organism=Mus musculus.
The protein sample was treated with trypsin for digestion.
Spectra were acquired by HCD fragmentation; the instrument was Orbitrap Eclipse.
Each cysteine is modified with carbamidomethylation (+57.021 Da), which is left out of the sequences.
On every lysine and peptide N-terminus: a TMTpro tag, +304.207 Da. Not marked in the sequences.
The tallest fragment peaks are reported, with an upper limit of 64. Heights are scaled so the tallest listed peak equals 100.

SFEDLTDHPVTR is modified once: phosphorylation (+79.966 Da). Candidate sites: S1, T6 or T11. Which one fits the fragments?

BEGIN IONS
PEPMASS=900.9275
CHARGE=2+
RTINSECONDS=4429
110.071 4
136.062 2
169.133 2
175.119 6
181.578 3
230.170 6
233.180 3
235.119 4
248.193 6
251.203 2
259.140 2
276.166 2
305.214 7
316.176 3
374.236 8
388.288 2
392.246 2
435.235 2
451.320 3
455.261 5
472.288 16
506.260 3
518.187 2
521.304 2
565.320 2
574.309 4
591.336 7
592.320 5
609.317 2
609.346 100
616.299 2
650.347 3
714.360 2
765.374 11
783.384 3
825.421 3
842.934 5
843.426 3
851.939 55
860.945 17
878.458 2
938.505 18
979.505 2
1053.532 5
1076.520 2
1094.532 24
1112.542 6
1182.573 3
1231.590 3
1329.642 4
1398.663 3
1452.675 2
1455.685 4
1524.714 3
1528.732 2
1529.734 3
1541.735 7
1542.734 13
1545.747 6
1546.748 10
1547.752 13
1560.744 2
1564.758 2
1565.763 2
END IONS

The modification is placed on S1, which gives S(ph)FEDLTDHPVTR. The signal assigned to y8 at 938.505, y9 at 1053.532 and y11 at 1329.642 is compatible with S1 and not with T6. With the modification on S1 there is a fit to y4 at 472.288, y5 at 609.346 and y8 at 938.505; with it on T11 there is not.

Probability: 99%
Annotation: imm(H) at 110.071; y1 at 175.119; internal-HP at 235.119; y2-NH3 at 259.140; y2 at 276.166; tag ion at 305.214; internal-HPVT at 435.235; y4-NH3 at 455.261; y4 at 472.288; b2-H3PO4 at 521.304; y5-H2O at 591.336; y5-NH3 at 592.320; y5 at 609.346; b8-H3PO4^2+ at 616.299; b3-H3PO4 at 650.347; b10-H3PO4^2+ at 714.360; b4-H3PO4 at 765.374; y7 at 825.421; prec-H3PO4^2+ at 851.939; b5-H3PO4 at 878.458; y8 at 938.505; b6-H3PO4 at 979.505; y9 at 1053.532; b7-H3PO4 at 1094.532; y10 at 1182.573; b8-H3PO4 at 1231.590; y11 at 1329.642